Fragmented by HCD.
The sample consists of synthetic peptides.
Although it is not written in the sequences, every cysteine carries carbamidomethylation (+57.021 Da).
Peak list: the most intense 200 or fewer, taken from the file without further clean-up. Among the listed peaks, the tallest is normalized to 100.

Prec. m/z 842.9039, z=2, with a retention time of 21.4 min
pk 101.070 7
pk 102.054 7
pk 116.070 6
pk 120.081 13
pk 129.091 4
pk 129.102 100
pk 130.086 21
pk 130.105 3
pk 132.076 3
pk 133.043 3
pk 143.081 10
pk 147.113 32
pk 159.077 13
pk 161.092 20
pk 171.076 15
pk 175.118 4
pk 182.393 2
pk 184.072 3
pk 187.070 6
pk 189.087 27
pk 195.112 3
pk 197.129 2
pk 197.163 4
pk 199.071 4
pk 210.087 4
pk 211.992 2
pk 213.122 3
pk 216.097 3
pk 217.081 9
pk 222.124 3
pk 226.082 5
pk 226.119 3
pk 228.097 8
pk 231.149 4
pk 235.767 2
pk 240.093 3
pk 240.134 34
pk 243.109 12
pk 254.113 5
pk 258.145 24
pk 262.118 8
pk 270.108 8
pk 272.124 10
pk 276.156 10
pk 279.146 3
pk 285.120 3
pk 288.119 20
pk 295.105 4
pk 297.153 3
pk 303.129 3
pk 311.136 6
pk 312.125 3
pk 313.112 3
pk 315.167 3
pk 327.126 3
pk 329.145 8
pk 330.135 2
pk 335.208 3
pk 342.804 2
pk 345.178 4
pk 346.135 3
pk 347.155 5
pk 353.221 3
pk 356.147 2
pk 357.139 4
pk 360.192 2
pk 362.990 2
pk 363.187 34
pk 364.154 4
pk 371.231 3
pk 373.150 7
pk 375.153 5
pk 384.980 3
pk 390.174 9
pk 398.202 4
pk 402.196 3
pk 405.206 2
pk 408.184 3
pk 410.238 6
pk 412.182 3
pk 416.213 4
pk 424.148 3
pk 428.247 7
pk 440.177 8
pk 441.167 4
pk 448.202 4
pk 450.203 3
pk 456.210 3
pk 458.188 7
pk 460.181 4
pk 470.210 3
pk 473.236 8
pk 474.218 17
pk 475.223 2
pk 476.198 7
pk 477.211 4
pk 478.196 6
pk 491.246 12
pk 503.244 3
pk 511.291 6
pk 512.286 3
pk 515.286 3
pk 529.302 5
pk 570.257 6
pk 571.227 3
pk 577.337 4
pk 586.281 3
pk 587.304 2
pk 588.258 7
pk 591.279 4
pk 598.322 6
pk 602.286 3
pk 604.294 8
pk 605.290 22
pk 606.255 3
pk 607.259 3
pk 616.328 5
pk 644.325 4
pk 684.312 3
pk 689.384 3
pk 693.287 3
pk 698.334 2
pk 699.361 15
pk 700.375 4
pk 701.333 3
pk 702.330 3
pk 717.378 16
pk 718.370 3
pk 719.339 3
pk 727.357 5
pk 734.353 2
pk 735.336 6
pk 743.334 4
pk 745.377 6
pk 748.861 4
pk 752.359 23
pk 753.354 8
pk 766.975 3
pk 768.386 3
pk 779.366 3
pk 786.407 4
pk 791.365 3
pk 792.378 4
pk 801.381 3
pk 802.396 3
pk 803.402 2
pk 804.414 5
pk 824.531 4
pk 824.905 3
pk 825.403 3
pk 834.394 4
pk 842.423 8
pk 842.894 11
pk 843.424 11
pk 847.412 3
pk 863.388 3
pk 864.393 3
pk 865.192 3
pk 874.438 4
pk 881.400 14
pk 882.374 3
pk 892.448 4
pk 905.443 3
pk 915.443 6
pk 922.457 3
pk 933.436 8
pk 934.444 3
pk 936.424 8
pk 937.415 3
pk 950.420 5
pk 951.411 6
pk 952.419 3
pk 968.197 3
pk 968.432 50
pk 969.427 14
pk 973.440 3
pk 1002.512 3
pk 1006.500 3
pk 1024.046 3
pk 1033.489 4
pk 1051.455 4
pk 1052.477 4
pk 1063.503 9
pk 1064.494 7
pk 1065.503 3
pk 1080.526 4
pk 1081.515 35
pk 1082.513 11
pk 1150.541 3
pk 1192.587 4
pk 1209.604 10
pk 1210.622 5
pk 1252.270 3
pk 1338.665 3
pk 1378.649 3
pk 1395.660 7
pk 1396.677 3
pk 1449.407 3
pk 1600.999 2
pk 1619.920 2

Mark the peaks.
147.113 [y1 +K] | 276.156 [y2 +E] | 363.187 [y3 +S] | 491.246 [y4 +Q] | 605.290 [y5 +N] | 752.359 [y6 +F] | 881.400 [y7 +E] | 968.432 [y8 +S] | 1081.515 [y9 +L] | 1209.604 [y10 +K] | 1338.665 [y11 +E] | 1395.660 [y12 +G] | 698.334 [y12^2] | 748.861 [y13^2 +T] | 792.378 [y14^2 +S] | 189.087 [b2 +TS] | 347.155 [b4 +TG] | 476.198 [b5 +E] | 604.294 [b6 +K] | 717.378 [b7 +L] | 804.414 [b8 +S] | 1080.526 [b10 +EF] | 129.102 [y1-18] | 130.086 [y1-17] | 258.145 [y2-18] | 345.178 [y3-18] | 473.236 [y4-18] | 474.218 [y4-17] | 588.258 [y5-17] | 734.353 [y6-18] | 735.336 [y6-17] | 863.388 [y7-18] | 950.420 [y8-18] | 951.411 [y8-17] | 1192.587 [y10-17] | 1378.649 [y12-17] | 171.076 [b2-18] | 272.124 [b3-18] | 329.145 [b4-18] | 458.188 [b5-18] | 586.281 [b6-18] | 699.361 [b7-18] | 786.407 [b8-18] | 915.443 [b9-18] | 1063.503 [b10-17] | 161.092 [a2] | 448.202 [a5] | 689.384 [a7] | 834.394 [p-17^2] | 159.077 [int(TG)] | 187.070 [int(GE)] | 199.071 [int(SE-18)] | 216.097 [int(QS)] | 217.081 [int(SE)] | 243.109 [int(NQ)] | 262.118 [int(FN)] | 270.108 [int(TGE-18)] | 288.119 [int(TGE)] | 297.153 [int(GEK-18)] | 315.167 [int(GEK)] | 353.221 [int(EKL-18)] | 371.231 [int(EKL)] | 375.153 [int(STGE)] | 390.174 [int(FNQ)] | 416.213 [int(TGEK)] | 428.247 [int(GEKL)] | 477.211 [int(FNQS)] | 478.196 [int(SEFN)] | 101.070 [imm. Q] | 102.054 [imm. E] | 120.081 [imm. F] | 130.105 [y1-18 iso1] | 475.223 [y4-17 iso1] | 864.393 [y7-18 iso1] | 952.419 [y8-17 iso1] | 969.427 [y8 iso1] | 1082.513 [y9 iso1]

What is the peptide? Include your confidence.
- TSTGEKLSEFNQSEK (confident)

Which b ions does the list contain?
b2, b4, b5, b6, b7, b8 and b10.